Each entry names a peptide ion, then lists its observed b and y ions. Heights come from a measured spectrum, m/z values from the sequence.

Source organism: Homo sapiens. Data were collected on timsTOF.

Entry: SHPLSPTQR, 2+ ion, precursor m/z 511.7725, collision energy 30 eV
322.151(55) = b3;
435.235(47) = b4;
501.278(23) = y4;
588.310(41) = y5;
701.394(53) = y6;
720.367(31) = b7;
798.447(100) = y7

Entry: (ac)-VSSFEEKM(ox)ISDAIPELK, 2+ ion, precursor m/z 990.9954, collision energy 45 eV
260.197(100) = y2;
486.292(21) = y4;
670.413(64) = y6;
785.440(82) = y7;
872.472(95) = y8;
985.556(84) = y9;
996.434(48) = b8

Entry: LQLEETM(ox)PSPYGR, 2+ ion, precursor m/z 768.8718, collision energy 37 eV
395.204(50) = y3;
484.277(100) = b4;
492.257(45) = y4;
613.319(65) = b5;
676.341(68) = y6;
714.367(97) = b6;
823.377(40) = y7;
861.402(49) = b7;
924.424(29) = y8;
1053.467(41) = y9;
1182.510(38) = y10;
1295.594(59) = y11

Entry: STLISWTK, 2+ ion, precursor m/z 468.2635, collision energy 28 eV
248.160(13) = y2;
302.171(20) = b3;
415.255(8) = b4;
434.240(48) = y3;
502.287(4) = b5;
521.272(39) = y4;
634.356(100) = y5;
688.366(8) = b6;
747.440(41) = y6;
848.488(5) = y7